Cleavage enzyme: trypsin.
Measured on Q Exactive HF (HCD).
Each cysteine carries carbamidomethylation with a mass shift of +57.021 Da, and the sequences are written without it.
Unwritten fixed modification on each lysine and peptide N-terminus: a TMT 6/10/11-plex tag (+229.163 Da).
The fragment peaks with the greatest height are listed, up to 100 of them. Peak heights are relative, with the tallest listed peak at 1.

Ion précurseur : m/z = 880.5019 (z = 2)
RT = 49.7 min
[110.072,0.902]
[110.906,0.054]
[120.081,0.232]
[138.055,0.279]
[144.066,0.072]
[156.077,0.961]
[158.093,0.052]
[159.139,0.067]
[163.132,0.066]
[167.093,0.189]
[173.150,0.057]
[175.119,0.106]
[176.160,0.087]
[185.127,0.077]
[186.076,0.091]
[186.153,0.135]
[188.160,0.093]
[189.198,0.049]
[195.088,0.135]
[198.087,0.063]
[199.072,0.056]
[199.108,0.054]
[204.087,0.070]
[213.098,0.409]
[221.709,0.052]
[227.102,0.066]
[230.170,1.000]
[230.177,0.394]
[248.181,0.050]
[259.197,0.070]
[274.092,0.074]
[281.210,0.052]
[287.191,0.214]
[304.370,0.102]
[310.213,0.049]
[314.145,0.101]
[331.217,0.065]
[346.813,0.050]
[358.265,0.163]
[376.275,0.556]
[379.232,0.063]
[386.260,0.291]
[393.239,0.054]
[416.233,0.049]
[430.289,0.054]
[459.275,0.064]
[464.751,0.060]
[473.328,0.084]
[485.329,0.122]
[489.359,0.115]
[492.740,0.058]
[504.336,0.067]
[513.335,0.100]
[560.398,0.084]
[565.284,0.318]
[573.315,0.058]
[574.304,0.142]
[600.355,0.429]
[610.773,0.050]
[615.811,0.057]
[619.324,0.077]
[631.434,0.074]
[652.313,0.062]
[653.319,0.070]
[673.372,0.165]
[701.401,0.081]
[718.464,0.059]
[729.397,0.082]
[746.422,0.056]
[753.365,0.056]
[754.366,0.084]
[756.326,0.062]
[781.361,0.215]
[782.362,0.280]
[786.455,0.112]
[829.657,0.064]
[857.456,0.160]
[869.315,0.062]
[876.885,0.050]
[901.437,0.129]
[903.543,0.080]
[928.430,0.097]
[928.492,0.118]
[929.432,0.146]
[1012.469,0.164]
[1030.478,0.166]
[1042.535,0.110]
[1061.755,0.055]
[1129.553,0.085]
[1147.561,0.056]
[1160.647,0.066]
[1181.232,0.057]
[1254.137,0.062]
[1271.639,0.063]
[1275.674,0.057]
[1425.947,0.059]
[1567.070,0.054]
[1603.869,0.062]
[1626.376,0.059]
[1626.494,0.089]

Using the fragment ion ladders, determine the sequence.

A precursor at m/z 880.5019 with charge 2+ means a neutral mass of 1758.989 Da.

Starting from water plus a proton (19.018), the y series reads from the C-terminus:
y1 376.275: +357.257 = K(+229.16)
y2 489.359: +113.084 = L/I
y3 560.398: +71.039 = A
y4 631.434: +71.036 = A
y5 718.464: +87.030 = S
y7 903.543: +185.079 = possibly A + N, or G + Q (order not shown)
y9 1160.647: +257.104 = possibly A + W, or E + Q (order not shown)
y10 1275.674: +115.027 = D
From the last y ion to the intact peptide (MH+): 484.32 = possibly R + V, after taking off the terminal +229.16 (order not shown)

b ladder, starting at 1.007 for a proton, read from the N-terminus:
b1 287.191: +286.184 = G with the terminal +229.16
b2 386.260: +99.069 = V
b3 485.329: +99.069 = V
b4 600.355: +115.026 = D
b5 729.397: +129.042 = E
b6 857.456: +128.059 = Q
b7 928.492: +71.036 = A
b8 1042.535: +114.043 = N
b(n) 1271.639: +229.104 = possibly Q + T (order not shown)
Step from the last b ion to MH+ less water: 470.35 = possibly K(+229.16) + L/I (order not shown)

The peptide in the match is GVVDEQANSAALK, at 1758.988 Da by calculation. The ladders do not distinguish L from I.

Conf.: 99%
Interpreted peaks:
mz,ion
230.170,cleaved tag
376.275,y1
600.355,b4
386.260,b2
287.191,b1
358.265,a2
857.456,b6
485.329,b3
928.492,b7
489.359,y2
1042.535,b8
314.145,internal-QAN
560.398,y3
729.397,b5
701.401,a5
903.543,y7
631.434,y4
259.197,a1
1160.647,y9
1271.639,b11
718.464,y5
1275.674,y10